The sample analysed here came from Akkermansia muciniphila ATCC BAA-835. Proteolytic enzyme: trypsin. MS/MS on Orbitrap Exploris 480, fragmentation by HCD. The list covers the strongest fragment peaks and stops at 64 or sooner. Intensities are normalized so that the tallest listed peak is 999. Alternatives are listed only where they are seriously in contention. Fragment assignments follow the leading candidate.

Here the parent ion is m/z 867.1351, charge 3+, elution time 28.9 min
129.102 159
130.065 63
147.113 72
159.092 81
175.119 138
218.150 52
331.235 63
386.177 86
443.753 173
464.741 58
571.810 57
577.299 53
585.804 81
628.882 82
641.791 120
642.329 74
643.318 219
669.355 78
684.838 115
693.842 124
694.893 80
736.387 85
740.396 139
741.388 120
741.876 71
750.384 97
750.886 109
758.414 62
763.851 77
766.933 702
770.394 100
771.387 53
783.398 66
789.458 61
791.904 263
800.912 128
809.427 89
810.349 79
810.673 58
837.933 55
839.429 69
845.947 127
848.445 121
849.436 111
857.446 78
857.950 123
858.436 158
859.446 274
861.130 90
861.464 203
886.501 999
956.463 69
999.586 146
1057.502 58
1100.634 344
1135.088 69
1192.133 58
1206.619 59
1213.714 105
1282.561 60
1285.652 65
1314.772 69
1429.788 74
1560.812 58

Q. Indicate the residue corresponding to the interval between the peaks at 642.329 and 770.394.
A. It works out to 128.065, which fits glutamine (Q) (residue mass 128.059).

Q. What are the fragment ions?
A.
  147.11 y1
  218.15 y2
  331.24 y3
  789.46 y7
  886.50 y8
  443.75 y8²⁺
  999.59 y9
  1100.63 y10
  1213.71 y11
  1314.77 y12
  1429.79 y13
  386.18 b3
  642.33 b5
  770.39 b6
  956.46 b7
  1057.50 b8
  585.80 b9²⁺
  643.32 b10²⁺
  693.84 b11²⁺
  750.38 b12²⁺
  800.91 b13²⁺
  857.45 b14²⁺
  1135.09 b19²⁺
  129.10 y1-H2O
  577.30 b9-NH3²⁺
  684.84 b11-H2O²⁺
  741.39 b12-H2O²⁺
  741.88 b12-NH3²⁺
  791.90 b13-H2O²⁺
  848.45 b14-H2O²⁺
  861.13 parent-H2O³⁺
  861.46 parent-NH3³⁺
  669.36 int. PSKQDL
  159.09 immonium W
  750.89 b12²⁺ M+1
  857.95 b14²⁺ M+1

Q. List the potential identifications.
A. RNDKQQWTLDTLTLPSKQDLAK
Confidence: secure

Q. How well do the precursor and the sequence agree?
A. The theoretical m/z is 867.1328, which gives an error of +2.7 ppm.

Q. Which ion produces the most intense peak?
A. Ion: y8. m/z: 886.501. Corresponds to the last 8 residues (PSKQDLAK), charge 1+.